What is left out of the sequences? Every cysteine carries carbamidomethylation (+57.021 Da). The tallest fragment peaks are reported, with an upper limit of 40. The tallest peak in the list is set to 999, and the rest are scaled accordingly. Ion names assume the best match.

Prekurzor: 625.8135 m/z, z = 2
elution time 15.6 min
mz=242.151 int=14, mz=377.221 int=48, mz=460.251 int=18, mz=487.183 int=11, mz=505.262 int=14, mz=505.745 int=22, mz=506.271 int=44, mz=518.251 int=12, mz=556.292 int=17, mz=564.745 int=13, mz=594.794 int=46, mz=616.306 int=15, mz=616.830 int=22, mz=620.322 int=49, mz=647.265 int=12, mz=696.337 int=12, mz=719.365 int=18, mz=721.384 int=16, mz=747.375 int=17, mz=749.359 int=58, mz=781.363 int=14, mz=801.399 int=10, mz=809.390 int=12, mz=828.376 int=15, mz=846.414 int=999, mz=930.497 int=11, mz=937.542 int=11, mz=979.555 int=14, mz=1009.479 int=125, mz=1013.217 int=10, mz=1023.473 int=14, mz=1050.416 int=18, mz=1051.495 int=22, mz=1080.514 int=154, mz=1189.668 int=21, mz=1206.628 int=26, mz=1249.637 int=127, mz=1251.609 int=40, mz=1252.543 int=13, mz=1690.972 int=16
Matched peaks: y4 (506.27); y5 +N (620.32); y6 +E (749.36); y7 +P (846.41); y8 +Y (1009.48); y9 +A (1080.51); b3 +AVA (242.15)
Call: AVAYPENAYPR, 0.99
Mods: none
Explained intensity: 67%
Cleavages seen: 6 of 10
From protein: HECT-type E3 ubiquitin transferase (AM588_10006193, W2KFP3)
Position in protein: 636-646
Order taken from the database: A1-V2, A8-R11

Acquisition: Source species: Phytophthora nicotianae. The study asks which membrane proteins of Phytophthora parasitica zoospores could mediate environmental sensing, and whether they are polarized between flagella and cell body. Flagella and cell bodies were separated by vortexing, enriched for membrane proteins, gel-fractionated into bands and analysed by label-free LC-MS/MS in four biological replicates per fraction. The digest was prepared with trypsin. Recorded on timsTOF Pro.